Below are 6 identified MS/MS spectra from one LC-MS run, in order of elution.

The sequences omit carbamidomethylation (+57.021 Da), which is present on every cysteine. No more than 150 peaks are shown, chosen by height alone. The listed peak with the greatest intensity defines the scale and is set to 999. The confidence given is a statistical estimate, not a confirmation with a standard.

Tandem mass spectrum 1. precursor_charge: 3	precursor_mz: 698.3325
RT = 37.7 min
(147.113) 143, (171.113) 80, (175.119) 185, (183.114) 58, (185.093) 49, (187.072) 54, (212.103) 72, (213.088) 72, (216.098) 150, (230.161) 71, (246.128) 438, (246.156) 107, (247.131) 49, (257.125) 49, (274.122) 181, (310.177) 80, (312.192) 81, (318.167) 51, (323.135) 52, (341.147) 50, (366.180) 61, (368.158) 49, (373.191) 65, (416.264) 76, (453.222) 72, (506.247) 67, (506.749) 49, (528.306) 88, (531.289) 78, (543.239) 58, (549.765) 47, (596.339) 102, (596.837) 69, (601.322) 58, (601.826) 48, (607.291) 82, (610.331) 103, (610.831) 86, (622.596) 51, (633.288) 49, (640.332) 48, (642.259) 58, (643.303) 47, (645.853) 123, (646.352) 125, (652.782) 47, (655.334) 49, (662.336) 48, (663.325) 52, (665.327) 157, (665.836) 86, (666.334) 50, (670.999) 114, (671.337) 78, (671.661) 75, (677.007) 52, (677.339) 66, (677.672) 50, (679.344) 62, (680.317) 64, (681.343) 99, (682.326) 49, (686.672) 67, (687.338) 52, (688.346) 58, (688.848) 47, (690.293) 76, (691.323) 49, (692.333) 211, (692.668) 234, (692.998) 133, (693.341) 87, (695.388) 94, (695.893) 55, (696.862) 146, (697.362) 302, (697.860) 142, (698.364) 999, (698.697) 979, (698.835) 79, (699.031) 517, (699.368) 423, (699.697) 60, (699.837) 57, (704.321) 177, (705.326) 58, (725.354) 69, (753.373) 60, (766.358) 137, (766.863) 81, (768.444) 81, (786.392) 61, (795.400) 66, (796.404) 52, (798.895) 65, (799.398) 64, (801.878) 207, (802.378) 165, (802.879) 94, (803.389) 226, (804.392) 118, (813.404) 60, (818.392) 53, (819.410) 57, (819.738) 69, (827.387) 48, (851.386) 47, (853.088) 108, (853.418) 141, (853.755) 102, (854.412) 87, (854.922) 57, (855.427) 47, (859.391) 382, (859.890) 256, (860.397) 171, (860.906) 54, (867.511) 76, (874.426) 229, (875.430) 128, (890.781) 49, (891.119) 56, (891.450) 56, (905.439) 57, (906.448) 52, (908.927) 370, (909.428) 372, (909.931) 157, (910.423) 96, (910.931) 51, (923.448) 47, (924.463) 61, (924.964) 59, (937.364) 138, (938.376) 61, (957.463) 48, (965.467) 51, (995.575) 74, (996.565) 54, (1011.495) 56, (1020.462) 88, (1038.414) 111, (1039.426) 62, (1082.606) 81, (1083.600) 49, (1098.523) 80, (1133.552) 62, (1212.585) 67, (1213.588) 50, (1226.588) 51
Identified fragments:
147.113,y1 +K
310.177,y2 +Y
681.343,y5 +EEL
818.392,y6 +H
905.439,y7 +S
453.222,y7^2+
1020.462,y8 +D
1133.552,y9 +L
187.072,b2 +EG
643.303,b6
813.404,b8 +GL
663.325,y5-H2O
688.346,y11-H2O^2+
368.158,b4-H2O
682.326,b7-H2O
795.400,b8-H2O
692.333,parent-H2O^3+
688.848,y11-H2O^2+ 13C
692.668,parent-H2O^3+ 13C
692.998,parent-H2O^3+ 13C2
796.404,b8-H2O 13C
906.448,y7 13C
Call: EGAQKEGLM(ox)LDSHEELYK
P(correct): 90%
Explained intensity: 11%
Residues the ladder does not order: E1-G2, A3-E6, G7-L8, E14-L16
Likely interfering peptide: LRGIEQAVQSHAVAEEEAR, 3+, precursor 698.37. Ions: y1 175.119, y2 246.156, y5 633.288, y6 704.321, y7 803.389, y8 874.426, y10 1098.523

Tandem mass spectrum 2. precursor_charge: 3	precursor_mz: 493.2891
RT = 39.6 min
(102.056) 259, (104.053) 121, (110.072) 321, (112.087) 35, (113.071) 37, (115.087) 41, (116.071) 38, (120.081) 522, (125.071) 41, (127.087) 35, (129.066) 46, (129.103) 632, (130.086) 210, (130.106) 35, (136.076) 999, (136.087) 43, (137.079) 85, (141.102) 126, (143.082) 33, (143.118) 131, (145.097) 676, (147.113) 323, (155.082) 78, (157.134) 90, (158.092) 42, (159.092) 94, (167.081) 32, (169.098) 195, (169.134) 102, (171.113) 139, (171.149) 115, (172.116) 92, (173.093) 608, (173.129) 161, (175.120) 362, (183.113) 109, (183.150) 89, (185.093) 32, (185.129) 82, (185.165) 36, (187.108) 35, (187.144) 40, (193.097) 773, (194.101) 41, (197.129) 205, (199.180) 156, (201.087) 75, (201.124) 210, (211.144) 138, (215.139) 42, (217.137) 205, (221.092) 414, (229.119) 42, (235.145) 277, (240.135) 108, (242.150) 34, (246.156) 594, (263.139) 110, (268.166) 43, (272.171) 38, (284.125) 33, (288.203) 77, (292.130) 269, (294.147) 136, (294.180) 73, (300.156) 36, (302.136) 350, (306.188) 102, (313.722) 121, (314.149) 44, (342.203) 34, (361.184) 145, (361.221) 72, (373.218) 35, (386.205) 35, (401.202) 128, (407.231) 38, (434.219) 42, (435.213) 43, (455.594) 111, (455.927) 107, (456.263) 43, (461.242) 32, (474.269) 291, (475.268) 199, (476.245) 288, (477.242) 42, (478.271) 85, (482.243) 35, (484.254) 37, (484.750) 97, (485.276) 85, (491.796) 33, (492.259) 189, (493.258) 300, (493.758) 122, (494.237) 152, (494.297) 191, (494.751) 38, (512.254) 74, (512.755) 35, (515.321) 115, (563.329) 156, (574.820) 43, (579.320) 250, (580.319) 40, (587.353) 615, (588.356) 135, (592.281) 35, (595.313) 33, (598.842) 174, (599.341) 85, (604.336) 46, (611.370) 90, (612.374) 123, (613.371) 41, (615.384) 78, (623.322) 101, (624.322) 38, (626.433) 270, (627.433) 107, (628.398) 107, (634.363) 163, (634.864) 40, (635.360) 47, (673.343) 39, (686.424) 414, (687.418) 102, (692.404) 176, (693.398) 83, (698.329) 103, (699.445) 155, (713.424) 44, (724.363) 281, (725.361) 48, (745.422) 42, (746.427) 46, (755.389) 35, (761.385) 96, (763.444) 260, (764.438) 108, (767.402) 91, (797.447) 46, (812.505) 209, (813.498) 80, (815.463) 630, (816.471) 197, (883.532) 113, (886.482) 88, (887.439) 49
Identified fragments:
175.120,y1 +R
288.203,y2 +L
626.433,y5 +PLK
313.722,y5^2+
812.505,y7 +GE
883.532,y8 +A
563.329,y12^2+
598.842,y13^2+ +A
634.363,y14^2+ +A
455.594,y15^3+ +P
211.144,b2 +LP
595.313,b8
158.092,y1-NH3
183.150,a2
102.056,imm E
112.087,imm R-NH3
455.927,y15^3+ 13C
456.263,y15^3+ 13C2
599.341,y13^2+ 13C
627.433,y5 13C
634.864,y14^2+ 13C
635.360,y14^2+ 13C2
Call: LPAAGGGAAGEPLKLR
P(correct): 90%
Explained intensity: 13%
Protein match: E3 ubiquitin-protein ligase TRIM71 (TRIM71, Q2Q1W2)
Residues the ladder does not order: G5-A8, G10-E11, P12-K14
Likely interfering peptide: TAEVLLDAR, 2+, precursor 494.28. Ions: b2 173.093, y2 246.156, b3 302.136, y3 361.184, b4 401.202, y4 474.269, y5 587.353, y6 686.424, y7 815.463

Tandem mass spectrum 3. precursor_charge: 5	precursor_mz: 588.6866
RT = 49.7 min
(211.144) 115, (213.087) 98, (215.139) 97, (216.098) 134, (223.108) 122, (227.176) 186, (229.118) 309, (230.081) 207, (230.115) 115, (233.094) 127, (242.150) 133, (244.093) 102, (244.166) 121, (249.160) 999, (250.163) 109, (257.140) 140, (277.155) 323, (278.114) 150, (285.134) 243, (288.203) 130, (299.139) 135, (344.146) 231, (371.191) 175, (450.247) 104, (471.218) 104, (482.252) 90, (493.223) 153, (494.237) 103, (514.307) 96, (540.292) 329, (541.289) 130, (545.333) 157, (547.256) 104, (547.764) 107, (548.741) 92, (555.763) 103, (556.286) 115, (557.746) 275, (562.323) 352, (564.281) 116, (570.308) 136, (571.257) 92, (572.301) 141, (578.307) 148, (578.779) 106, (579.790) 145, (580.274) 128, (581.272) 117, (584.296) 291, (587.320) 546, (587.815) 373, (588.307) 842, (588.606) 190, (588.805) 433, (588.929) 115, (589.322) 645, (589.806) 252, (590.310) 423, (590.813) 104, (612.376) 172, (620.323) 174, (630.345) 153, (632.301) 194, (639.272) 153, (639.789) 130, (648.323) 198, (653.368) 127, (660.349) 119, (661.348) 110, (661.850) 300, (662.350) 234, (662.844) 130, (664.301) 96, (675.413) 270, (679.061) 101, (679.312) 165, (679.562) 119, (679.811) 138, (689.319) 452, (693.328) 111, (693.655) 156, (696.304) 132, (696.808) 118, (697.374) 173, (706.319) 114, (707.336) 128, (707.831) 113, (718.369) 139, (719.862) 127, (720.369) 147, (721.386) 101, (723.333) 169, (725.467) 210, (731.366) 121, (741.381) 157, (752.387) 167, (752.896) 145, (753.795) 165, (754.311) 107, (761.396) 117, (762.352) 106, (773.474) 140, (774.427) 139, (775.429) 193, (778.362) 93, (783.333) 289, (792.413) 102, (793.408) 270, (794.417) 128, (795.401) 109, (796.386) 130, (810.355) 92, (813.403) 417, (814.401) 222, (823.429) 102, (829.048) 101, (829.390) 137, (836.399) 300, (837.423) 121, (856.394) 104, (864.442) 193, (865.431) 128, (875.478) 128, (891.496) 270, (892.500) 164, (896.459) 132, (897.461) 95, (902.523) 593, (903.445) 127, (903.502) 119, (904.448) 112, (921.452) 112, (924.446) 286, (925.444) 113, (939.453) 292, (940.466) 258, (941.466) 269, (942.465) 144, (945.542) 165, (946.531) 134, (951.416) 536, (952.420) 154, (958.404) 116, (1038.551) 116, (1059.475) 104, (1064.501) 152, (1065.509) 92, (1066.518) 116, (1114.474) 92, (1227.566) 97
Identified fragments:
450.247,y3 +KM(ox)R
578.307,y4 +Q
741.381,y5 +Y
371.191,y5^2+
856.394,y6 +D
493.223,y7^2+ +E
1114.474,y8 +E
557.746,y8^2+
639.272,y9^2+ +Y
696.304,y10^2+ +N
810.355,y12^2+ +ID
664.301,y15^3+ +KNE
227.176,b2 +LL
514.307,y4-CH4SO
548.741,y8-H2O^2+
696.808,y10^2+ 13C
Call: LLTQHENIKNEIDNYEEDYQKM(ox)R
P(correct): 90%
Explained intensity: 8%
Residues the ladder does not order: T3-I8, K9-E11, I12-D13, K21-R23

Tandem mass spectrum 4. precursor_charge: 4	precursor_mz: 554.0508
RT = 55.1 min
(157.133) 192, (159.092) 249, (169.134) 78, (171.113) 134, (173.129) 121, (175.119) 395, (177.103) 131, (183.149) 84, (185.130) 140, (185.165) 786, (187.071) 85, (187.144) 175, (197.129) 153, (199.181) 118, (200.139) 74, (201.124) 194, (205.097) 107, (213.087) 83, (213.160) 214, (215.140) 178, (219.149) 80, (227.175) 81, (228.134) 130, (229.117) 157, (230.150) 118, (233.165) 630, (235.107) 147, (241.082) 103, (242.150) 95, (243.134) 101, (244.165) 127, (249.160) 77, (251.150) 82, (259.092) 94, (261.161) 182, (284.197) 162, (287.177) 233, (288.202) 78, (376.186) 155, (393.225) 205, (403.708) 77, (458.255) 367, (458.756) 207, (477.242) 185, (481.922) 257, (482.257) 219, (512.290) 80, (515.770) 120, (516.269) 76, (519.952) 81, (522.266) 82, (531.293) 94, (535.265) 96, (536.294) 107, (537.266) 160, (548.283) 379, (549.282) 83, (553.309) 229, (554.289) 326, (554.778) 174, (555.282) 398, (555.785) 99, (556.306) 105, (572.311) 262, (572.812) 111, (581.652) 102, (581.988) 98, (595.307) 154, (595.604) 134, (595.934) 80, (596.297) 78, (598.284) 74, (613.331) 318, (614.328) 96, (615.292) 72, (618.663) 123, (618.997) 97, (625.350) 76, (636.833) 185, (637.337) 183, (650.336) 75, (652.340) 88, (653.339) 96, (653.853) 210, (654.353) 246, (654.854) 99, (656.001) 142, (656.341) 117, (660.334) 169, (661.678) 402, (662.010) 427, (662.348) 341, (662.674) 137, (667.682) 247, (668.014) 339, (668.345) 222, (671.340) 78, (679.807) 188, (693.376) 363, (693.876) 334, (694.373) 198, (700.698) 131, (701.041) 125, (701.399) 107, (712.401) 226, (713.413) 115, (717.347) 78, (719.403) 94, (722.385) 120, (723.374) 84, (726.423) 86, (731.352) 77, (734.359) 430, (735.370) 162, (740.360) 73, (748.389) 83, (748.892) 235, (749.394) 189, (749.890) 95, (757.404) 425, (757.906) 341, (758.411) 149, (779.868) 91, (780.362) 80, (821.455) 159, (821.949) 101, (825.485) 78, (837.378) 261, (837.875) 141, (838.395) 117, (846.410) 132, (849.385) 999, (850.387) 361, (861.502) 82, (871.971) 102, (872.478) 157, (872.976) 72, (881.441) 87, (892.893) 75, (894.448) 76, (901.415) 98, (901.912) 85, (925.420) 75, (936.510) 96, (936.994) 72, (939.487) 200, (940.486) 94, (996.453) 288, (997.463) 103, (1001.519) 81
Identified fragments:
175.119,y1 +R
288.202,y2 +L
287.177,y4^2+ +ER
458.255,y7^2+ +LND
515.770,y8^2+ +D
572.311,y9^2+ +L
636.833,y10^2+ +E
693.376,y11^2+ +L
757.404,y12^2+ +Q
821.455,y13^2+ +K
871.971,y14^2+ +T
581.652,y14^3+
667.682,y16^3+ +EE
700.698,y17^3+ +V
213.160,b2 +LV
748.892,y12-NH3^2+
185.165,a2
458.756,y7^2+ 13C
516.269,y8^2+ 13C
572.812,y9^2+ 13C
581.988,y14^3+ 13C
637.337,y10^2+ 13C
668.014,y16^3+ 13C
668.345,y16^3+ 13C2
693.876,y11^2+ 13C
694.373,y11^2+ 13C2
749.394,y12-NH3^2+ 13C
749.890,y12-NH3^2+ 13C2
757.906,y12^2+ 13C
758.411,y12^2+ 13C2
872.478,y14^2+ 13C
872.976,y14^2+ 13C2
Call: LVEETKQLELDLNDERLR
P(correct): 99%
Explained intensity: 28%
Residues the ladder does not order: L12-D14, E15-R16

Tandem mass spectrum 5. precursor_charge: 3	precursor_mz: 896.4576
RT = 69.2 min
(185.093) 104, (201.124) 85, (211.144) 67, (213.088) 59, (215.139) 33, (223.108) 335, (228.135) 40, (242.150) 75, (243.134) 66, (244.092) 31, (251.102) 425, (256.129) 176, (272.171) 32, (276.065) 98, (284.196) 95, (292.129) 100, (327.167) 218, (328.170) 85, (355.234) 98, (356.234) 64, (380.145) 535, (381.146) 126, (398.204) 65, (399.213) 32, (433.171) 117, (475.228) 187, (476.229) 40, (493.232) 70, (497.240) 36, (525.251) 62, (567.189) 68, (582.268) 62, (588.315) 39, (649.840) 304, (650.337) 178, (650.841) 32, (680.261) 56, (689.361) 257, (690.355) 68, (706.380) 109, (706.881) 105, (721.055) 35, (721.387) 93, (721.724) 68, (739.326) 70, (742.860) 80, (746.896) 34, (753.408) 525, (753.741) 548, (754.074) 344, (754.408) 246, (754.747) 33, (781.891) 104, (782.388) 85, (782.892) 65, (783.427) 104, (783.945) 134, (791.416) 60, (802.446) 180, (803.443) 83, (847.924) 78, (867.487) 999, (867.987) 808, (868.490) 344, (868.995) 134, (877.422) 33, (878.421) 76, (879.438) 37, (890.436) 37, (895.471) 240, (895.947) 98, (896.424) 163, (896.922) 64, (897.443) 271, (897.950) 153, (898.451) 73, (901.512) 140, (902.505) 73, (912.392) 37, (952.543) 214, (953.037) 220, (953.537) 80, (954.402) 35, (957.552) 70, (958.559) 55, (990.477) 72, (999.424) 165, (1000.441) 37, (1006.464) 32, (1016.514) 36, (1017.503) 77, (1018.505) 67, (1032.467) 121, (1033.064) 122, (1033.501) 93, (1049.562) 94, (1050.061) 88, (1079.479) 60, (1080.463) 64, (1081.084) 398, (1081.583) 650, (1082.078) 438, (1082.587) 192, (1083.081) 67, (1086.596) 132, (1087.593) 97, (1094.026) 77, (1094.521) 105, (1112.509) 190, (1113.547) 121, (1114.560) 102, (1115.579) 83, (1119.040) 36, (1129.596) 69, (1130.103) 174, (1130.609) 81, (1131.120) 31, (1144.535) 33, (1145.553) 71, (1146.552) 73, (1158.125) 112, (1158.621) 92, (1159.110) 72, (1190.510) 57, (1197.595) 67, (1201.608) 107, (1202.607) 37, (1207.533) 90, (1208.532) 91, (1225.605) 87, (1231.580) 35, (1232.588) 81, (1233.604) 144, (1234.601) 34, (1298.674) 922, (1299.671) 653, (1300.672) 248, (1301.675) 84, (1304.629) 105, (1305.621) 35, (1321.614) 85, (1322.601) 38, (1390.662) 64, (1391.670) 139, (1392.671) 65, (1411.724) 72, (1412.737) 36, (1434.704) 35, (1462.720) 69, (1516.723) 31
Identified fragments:
272.171,y2 +PR
783.427,y15^2+
867.487,y17^2+ +PA
952.543,y19^2+ +GI
1081.084,y21^2+ +PC
1129.596,y22^2+ +P
1158.125,y23^2+ +G
954.402,b10
867.987,y17^2+ 13C
868.490,y17^2+ 13C2
868.995,y17^2+ 13C3
953.037,y19^2+ 13C
953.537,y19^2+ 13C2
1081.583,y21^2+ 13C
1082.078,y21^2+ 13C2
1082.587,y21^2+ 13C3
1130.103,y22^2+ 13C
1130.609,y22^2+ 13C2
1131.120,y22^2+ 13C3
1158.621,y23^2+ 13C
Call: ADADGPPCGIPAPQGISSLTSAVPRPR
P(correct): 90%
Explained intensity: 26%
Protein match: Rho GTPase-activating protein 33 (ARHGAP33, O14559)
Residues the ladder does not order: A1-D4, P7-C8, G9-I10, P11-A12, P13-R25, P26-R27

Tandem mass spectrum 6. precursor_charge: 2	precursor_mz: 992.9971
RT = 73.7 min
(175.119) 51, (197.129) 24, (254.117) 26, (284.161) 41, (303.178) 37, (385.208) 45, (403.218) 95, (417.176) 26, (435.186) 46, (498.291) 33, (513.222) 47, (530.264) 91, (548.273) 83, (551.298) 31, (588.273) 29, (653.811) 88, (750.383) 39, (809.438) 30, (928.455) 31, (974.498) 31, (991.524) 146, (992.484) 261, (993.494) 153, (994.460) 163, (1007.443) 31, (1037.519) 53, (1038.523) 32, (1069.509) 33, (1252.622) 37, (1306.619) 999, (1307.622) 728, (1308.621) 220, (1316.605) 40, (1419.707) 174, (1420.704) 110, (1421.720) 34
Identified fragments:
175.119,y1 +R
551.298,y4 +QTF
750.383,y6 +AQ
1037.519,y8 +TW
653.811,y11^2+ +PGD
1419.707,y12 +L
1306.619,b12
435.186,b4-H2O
548.273,b5-H2O
403.218,int. TSTL
1038.523,y8 13C
1307.622,b12 13C
1308.621,b12 13C2
1420.704,y12 13C
Call: YTSTLLPGDTWAQQTFR
P(correct): 90%
Explained intensity: 66%
Protein match: Proto-oncogene tyrosine-protein kinase receptor Ret (RET, P07949)
Residues the ladder does not order: Y1-L5, P7-D9, T10-W11, Q14-F16

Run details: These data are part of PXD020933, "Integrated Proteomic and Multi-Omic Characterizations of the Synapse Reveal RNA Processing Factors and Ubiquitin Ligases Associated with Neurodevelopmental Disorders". Organisms in this study: Homo sapiens and Mus musculus. The study maps the composition of the excitatory synapse by proteomics of postsynaptic density (PSD) preparations from human iPSC-derived induced neurons and third-trimester fetal human cortex. It also maps the interactors of the neurodevelopmental disorder proteins CUL3 and DDX3X by immunoprecipitation from adult mouse cortex, with IgG as control. The sample: strain: hiPSC-derived induced neurons; material: induced neurons; time: 3 weeks; extract: postsynaptic density fraction. Enzyme used for proteolysis: trypsin. Fragment spectra were generated by HCD and measured on Q Exactive.